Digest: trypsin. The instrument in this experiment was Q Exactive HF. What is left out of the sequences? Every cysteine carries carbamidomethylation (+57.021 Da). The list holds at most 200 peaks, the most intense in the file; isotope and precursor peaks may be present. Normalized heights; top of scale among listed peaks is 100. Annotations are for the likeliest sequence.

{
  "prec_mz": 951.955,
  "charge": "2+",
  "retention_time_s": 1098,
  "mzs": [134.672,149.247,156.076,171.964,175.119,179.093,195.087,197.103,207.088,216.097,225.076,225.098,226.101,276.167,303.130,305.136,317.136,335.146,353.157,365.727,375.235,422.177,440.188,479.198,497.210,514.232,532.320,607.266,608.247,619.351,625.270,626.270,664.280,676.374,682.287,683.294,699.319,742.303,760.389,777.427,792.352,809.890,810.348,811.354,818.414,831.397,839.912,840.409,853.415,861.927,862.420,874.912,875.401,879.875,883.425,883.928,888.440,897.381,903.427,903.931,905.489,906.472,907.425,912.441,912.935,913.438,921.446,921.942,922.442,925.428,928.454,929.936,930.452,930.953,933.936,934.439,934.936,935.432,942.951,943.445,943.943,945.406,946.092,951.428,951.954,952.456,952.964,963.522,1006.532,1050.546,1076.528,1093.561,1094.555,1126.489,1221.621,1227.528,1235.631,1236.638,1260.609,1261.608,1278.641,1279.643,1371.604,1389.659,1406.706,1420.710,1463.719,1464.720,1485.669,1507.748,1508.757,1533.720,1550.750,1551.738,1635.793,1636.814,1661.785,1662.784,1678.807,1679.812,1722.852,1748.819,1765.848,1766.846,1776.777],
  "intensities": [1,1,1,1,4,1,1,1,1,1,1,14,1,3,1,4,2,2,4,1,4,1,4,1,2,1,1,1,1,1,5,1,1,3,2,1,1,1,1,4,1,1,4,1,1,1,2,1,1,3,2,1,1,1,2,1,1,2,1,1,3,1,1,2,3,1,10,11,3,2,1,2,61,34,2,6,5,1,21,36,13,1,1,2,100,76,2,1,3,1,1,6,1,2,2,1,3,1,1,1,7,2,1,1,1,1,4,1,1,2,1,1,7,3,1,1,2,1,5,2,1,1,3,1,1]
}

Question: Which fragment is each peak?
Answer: {"175.119": "y1", "197.103": "a2", "207.088": "b2-18", "216.097": "int(SQ)", "225.098": "b2", "226.101": "b2 isotope", "276.167": "y2", "303.130": "int(SQS)", "335.146": "b3-18", "353.157": "b3", "375.235": "y3", "422.177": "b4-18", "440.188": "b4", "479.198": "b5-18", "497.210": "b5", "532.320": "y4", "607.266": "b6-18", "608.247": "b6-17", "619.351": "y5", "625.270": "b6", "626.270": "b6 isotope", "664.280": "b7-18", "676.374": "y6", "682.287": "b7", "683.294": "b7 isotope", "760.389": "y7-17", "777.427": "y7", "810.348": "b8", "811.354": "b8 isotope", "831.397": "y16-17^2", "839.912": "y16^2", "840.409": "y16^2 isotope", "874.912": "y17-17^2", "883.425": "y17^2", "883.928": "y17^2 isotope", "897.381": "b9", "905.489": "y8", "942.951": "precursor-18^2", "943.445": "precursor-17^2", "943.943": "precursor-17^2 isotope", "951.954": "precursor^2", "952.456": "precursor^2 isotope", "952.964": "precursor^2 2nd isotope", "1006.532": "y9", "1076.528": "y10-17", "1093.561": "y10", "1094.555": "y10 isotope", "1126.489": "b11", "1221.621": "y11", "1227.528": "b12", "1261.608": "y12-17", "1278.641": "y12", "1279.643": "y12 isotope", "1371.604": "b14", "1389.659": "y13-17", "1406.706": "y13", "1463.719": "y14", "1464.720": "y14 isotope", "1533.720": "y15-17", "1550.750": "y15", "1661.785": "y16-17", "1662.784": "y16-17 isotope", "1678.807": "y16", "1679.812": "y16 isotope", "1748.819": "y17-17", "1765.848": "y17", "1766.846": "y17 isotope"}

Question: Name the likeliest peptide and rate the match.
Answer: HSQSGQGQSTQTGSR(+0.98)VTR
Confidence: fairly confident

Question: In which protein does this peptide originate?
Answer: Filaggrin-2 (FLG2, Q5D862), residues 1249 to 1266.

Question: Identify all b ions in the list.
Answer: b2, b3, b4, b5, b6, b7, b8, b9, b11, b12 and b14.

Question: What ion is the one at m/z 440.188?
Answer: Assignment for m/z 440.188: b4, i.e. the first 4 residues (HSQS), charge 1+.

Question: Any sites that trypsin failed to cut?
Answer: No missed cleavages.